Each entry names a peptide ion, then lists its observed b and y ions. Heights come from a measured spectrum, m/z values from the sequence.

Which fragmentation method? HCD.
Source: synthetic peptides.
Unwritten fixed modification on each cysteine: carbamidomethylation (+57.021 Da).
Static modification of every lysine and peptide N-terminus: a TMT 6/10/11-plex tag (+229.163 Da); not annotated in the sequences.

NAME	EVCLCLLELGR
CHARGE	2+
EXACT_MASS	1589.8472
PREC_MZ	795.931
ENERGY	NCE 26
175.119,440 <y1>
345.224,720 <y3>
359.213,990 <b1>
458.281,540 <b2>
700.435,310 <y6>
860.466,200 <y7>
891.427,310 <b5>
1004.511,550 <b6>
1117.595,390 <b7>
1133.581,530 <y9>
1232.649,1000 <y10>
1246.637,840 <b8>
1416.743,360 <b10>

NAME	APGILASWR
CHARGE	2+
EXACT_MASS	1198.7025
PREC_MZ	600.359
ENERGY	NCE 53
175.119,900 <y1>
301.207,1000 <b1>
361.198,120 <y2>
398.260,90 <b2>
448.230,80 <y3>
455.282,820 <b3>
519.267,90 <y4>
568.366,600 <b4>
632.352,50 <y5>
681.450,130 <b5>
745.436,10 <y6>
752.487,20 <b6>
802.457,30 <y7>
899.510,40 <y8>

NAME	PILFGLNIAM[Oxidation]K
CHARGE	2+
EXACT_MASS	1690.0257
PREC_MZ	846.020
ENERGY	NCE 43
327.223,80 <b1>
376.276,400 <y1>
440.307,1000 <b2>
523.311,30 <y2>
553.391,730 <b3>
594.348,50 <y3>
626.370,40 <y9++>
700.460,280 <b4>
707.432,10 <y4>
757.481,520 <b5>
870.565,250 <b6>
984.608,280 <b7>
991.581,10 <y7>
1097.692,100 <b8>
1168.729,60 <b9>
1251.733,20 <y9>

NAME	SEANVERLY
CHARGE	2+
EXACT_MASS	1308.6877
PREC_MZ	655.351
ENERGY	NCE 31
182.081,90 <y1>
295.165,130 <y2>
317.202,120 <b1>
446.245,270 <b2>
451.266,310 <y3>
508.272,1000 <b7++>
517.282,320 <b3>
564.814,260 <b8++>
580.309,50 <y4>
631.325,550 <b4>
679.377,50 <y5>
730.393,470 <b5>
793.420,70 <y6>
859.436,390 <b6>
864.457,270 <y7>
993.500,130 <y8>

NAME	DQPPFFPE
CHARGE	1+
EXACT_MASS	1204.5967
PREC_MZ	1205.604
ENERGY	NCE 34
245.113,120 <y2>
345.197,660 <b1>
473.256,1000 <b2>
570.308,390 <b3>
636.303,40 <y5>
667.361,50 <b4>
733.356,480 <y6>
814.430,320 <b5>
961.498,200 <b6>